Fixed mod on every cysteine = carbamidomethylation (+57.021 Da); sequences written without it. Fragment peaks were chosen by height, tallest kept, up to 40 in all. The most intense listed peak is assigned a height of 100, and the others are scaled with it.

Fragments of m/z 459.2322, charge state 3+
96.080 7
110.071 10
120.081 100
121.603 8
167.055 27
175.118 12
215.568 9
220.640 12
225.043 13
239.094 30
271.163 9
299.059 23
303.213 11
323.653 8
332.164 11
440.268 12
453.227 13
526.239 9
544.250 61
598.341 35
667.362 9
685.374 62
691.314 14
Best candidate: GRENSFSGTHKR (confidence 99%)
Molecular formula: C56H90N22O19
Theoretical neutral mass: 1374.6753 Da
Precursor error: -0.4 ppm
Explained intensity: 73%
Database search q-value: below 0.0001
From protein: RNA helicase (100119520, A0A7M7QJ42)
Protein positions: 553-564
Species: Nasonia vitripennis
Observed mass: 1374.675 Da
Order not fixed by the main ion series: G1-S5
Fragment ions: Imm-H at 110.071 | Imm-F at 120.081 | y1 at 175.118 | y3++ at 220.640 | y4++ at 271.163 | y2 at 303.213 | y3 at 440.268 | precursor-H2O+++ at 453.227 | b5-H2O at 526.239 | b5 at 544.250 | y5 at 598.341 | y6-H2O at 667.362 | y6 at 685.374 | b6 at 691.314

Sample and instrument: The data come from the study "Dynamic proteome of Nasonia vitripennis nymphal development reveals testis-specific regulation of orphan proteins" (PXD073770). In terms of species, the sample is from Nasonia vitripennis. Peptides were produced with trypsin as the protease. Mass spectrometer used: Q Exactive HF.